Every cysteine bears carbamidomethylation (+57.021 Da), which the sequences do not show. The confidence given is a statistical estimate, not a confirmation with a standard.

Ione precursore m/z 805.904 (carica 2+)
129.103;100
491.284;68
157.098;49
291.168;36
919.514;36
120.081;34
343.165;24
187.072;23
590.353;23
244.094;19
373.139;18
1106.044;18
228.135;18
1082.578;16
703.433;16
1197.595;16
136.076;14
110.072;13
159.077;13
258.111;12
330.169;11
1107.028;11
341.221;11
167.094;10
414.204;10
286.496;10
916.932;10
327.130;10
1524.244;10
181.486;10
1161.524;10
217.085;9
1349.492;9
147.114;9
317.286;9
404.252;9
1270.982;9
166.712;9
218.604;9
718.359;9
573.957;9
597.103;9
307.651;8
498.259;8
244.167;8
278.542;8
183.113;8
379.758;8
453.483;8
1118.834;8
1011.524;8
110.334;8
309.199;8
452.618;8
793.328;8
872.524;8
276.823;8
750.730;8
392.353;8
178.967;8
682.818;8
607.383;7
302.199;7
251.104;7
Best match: GVADADYSELVSIGSK
Assignment confidence: very high, 99%
Alternatives: none in contention
Mods: none; Bond coverage: 12 of 15; Protein's organism: Homo sapiens; Order not fixed by the main ion series: G1-V2, S8-E9, G14-S15
Assigned peaks: 129.103 -> a2+; 491.284 -> y5+; 157.098 -> b2+; 291.168 -> y3+; 919.514 -> y9+; 343.165 -> b4+; 187.072 -> internal AD; 590.353 -> y6+; 373.139 -> internal ADAD; 228.135 -> b3+; 1082.578 -> y10+; 703.433 -> y7+; 1197.595 -> y11+; 136.076 -> immonium Y; 159.077 -> internal AD-CO; 258.111 -> internal ADA; 330.169 -> internal SEL; 414.204 -> b5+; 217.085 -> internal SE; 147.114 -> y1+; 404.252 -> y4+; 251.104 -> internal YS

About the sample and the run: Origin (species): Homo sapiens. The fragments were produced by HCD.